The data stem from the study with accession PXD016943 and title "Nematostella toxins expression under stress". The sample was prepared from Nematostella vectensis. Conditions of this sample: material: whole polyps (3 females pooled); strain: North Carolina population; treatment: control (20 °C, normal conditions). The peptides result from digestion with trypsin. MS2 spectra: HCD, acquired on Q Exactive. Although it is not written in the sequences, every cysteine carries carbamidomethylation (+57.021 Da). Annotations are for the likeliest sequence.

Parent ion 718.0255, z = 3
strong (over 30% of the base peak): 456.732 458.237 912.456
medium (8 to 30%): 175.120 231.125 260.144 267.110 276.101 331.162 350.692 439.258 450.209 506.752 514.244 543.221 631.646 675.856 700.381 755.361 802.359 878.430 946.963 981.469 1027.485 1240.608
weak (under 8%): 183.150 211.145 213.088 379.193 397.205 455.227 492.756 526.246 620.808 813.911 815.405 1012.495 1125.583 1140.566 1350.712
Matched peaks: 175.120 y(1), 458.237 y(4), 700.381 y(6), 350.692 y(6)²⁺, 815.405 y(7), 912.456 y(8), 456.732 y(8)²⁺, 1027.485 y(9), 514.244 y(9)²⁺, 1140.566 y(10), 1350.712 y(12), 675.856 y(12)²⁺, 813.911 y(14)²⁺, 878.430 y(15)²⁺, 946.963 y(16)²⁺, 631.646 y(16)³⁺, 260.144 b(2), 397.205 b(3), 526.246 b(4), 802.359 b(6), 450.209 b(7)²⁺, 1012.495 b(8), 506.752 b(8)²⁺, 1125.583 b(9), 1240.608 b(10), 620.808 b(10)²⁺, 379.193 b(3)-H2O, 183.150 int(PL-CO), 211.145 int(PL), 213.088 int(DP), 267.110 int(HE), 439.258 int(PLLD), 455.227 int(PDNK), 543.221 int(HEFE)
Top candidate: MKHEFEPLLDPDNKPGER - 99%
Modified residues: none | Chemical formula: C94H146N26O30S | Calculated mass: 2151.0419 Da | Cleavages seen: 12 of 17 | Protein: UspA domain-containing protein (NEMVEDRAFT_v1g242155, A7S1B4) | Residues: 87-104 | Species: Nematostella vectensis | Measured neutral mass: 2151.055 Da | Order not fixed by the main ion series: M1-K2, F5-E6, N13-K14, P15-E17